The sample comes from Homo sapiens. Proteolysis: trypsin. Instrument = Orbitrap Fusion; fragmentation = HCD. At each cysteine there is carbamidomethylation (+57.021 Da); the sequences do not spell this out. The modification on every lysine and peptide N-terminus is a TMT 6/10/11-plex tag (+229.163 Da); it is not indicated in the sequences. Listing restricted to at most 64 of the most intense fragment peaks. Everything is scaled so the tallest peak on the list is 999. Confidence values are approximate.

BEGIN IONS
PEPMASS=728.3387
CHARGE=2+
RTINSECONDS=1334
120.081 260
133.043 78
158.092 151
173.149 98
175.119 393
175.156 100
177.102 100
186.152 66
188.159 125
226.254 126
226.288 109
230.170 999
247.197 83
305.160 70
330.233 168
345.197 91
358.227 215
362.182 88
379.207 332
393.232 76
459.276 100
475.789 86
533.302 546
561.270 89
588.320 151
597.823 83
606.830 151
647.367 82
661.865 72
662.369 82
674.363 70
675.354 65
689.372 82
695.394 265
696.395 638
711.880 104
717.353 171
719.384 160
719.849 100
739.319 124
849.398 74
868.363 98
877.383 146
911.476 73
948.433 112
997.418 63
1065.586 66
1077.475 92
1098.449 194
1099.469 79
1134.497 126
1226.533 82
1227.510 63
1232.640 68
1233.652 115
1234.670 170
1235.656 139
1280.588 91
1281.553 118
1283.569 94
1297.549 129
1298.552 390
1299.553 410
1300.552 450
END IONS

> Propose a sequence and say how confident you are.
QTEECAEGFR
Chance of being right: 99%

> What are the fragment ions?
175.119 y1; 379.207 y3; 739.319 y6; 868.363 y7; 997.418 y8; 1098.449 y9; 358.227 b1; 459.276 b2; 588.320 b3; 717.353 b4; 877.383 b5; 948.433 b6; 1077.475 b7; 1134.497 b8; 1281.553 b9; 158.092 y1-NH3; 305.160 y2-NH3; 362.182 y3-NH3; 561.270 y5-H2O; 330.233 a1; 849.398 a5; 120.081 immonium F; 133.043 immonium C(cam); 230.170 cleaved tag